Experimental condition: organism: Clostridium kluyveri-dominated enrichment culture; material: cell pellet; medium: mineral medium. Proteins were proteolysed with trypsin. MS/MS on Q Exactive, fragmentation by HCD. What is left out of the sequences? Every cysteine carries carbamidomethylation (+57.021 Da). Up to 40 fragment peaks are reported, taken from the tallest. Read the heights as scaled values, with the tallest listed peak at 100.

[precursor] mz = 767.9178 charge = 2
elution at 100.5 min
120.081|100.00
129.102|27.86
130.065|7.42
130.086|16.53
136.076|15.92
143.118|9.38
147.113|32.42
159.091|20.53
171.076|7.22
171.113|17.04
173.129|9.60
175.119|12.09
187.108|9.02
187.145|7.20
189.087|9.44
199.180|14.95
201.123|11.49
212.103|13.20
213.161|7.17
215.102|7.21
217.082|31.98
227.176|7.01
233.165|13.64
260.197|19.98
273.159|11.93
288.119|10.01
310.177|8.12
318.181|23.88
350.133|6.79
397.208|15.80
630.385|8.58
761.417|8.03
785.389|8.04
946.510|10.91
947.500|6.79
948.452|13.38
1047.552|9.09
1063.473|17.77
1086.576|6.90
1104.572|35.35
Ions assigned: 147.11 [y1] | 260.20 [y2] | 630.39 [y6] | 761.42 [y7] | 946.51 [y9] | 1047.55 [y10] | 1104.57 [y11] | 171.11 [b2] | 318.18 [b3] | 129.10 [y1-H2O] | 130.09 [y1-NH3] | 143.12 [a2] | 199.18 [internal IL-CO] | 227.18 [internal IL] | 120.08 [imm F]
Assignment: IGFIGTGQMGEAILK (99%)
Calculated monoisotopic mass: 1533.8225 Da
Precursor mass error: -0.9 ppm
Share of listed intensity explained: 54%
Bond coverage: 9 of 14
Precursor neutral mass: 1533.821 Da
Likely also present: TDAWDYAMSVSYK [z=2] - 217.08 [b2] | 288.12 [b3] | 310.18 [y2] | 397.21 [y3] | 785.39 [y7] | 948.45 [y8] | 1063.47 [y9]